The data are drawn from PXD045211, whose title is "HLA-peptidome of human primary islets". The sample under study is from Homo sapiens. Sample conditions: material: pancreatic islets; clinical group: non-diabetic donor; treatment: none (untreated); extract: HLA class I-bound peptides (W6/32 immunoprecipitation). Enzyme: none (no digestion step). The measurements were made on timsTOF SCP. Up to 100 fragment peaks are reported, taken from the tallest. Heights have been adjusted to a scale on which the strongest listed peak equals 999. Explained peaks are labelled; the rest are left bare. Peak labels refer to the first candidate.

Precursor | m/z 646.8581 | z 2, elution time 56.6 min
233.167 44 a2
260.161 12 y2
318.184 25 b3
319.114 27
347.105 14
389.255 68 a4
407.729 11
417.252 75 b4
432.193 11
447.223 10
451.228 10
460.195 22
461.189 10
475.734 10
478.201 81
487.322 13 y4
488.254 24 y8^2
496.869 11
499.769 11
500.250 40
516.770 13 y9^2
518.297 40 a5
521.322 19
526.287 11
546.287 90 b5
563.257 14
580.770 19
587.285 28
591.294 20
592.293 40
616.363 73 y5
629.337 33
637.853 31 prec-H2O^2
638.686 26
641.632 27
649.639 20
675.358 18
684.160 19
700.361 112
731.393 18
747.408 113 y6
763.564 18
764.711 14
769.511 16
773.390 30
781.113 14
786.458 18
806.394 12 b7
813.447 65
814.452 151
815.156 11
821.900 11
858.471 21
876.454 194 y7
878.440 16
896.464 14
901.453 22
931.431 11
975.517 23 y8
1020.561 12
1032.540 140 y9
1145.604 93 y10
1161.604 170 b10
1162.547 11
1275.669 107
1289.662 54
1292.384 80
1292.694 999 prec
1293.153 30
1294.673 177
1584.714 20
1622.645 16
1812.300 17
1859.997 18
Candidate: FLGVEMEKVQL (99%)
PTMs: none
Elemental formula: C59H97N13O17S
Intensity explained: 57%
Cleavages seen: 9 of 10
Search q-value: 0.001